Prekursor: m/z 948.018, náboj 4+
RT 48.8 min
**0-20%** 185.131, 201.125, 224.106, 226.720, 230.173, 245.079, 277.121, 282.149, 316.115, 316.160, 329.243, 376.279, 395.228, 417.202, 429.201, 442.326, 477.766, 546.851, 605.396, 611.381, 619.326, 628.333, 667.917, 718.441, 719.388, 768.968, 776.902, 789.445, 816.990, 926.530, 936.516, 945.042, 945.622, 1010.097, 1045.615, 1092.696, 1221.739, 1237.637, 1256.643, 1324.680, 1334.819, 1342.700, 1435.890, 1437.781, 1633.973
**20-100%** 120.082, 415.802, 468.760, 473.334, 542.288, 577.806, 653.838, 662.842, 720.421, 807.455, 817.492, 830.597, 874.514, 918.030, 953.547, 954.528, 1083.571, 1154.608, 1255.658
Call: [+229.1629]-VLYDSFEATSLDEALASNPTTLEFDK[+229.1629]PK[+229.1629]
Match confidence: 99%
PTMs: a TMT 6/10/11-plex tag on the N-terminus, a TMT 6/10/11-plex tag on K26 and a TMT 6/10/11-plex tag on K28 | Calculated mass: 3788.0016 Da | Explained intensity: 82% | Bond coverage: 25 of 27 | Neutral mass: 3788.043 Da | Residues whose order the peaks leave open: L11-E13
Peak labels:
120.08,immonium F
185.13,int AL
201.13,int SL
230.17,whole tag
245.08,int DE
277.12,int FE
316.12,int DEA
316.16,int SLD
329.24,b1
376.28,y1
415.80,y3++
417.20,int TSLD
429.20,int LDEA
442.33,b2
473.33,y2
542.29,int PTTLE
546.85,y5++
605.40,b3
667.92,y7++
718.44,y8++
720.42,b4
768.97,y9++
789.45,b5-H2O
807.46,b5
817.49,y10++
830.60,y3
874.51,y11++
918.03,y12++
926.53,a6
936.52,b6-H2O
945.04,y13-NH3++
945.62,y4
953.55,y13++
954.53,b6
1010.10,y14++
1045.62,y15++
1083.57,b7
1092.70,y5
1154.61,b8
1221.74,y6
1237.64,b9-H2O
1255.66,b9
1256.64,b9 iso1
1324.68,b10-H2O
1334.82,y7
1342.70,b10
1633.97,y10

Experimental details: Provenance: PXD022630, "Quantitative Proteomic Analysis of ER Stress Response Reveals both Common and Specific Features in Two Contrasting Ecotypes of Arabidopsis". The material is from Arabidopsis thaliana. Experimental condition: material: whole seedlings. The protease used was trypsin. Tandem mass spectra were obtained on Q Exactive by means of HCD fragmentation.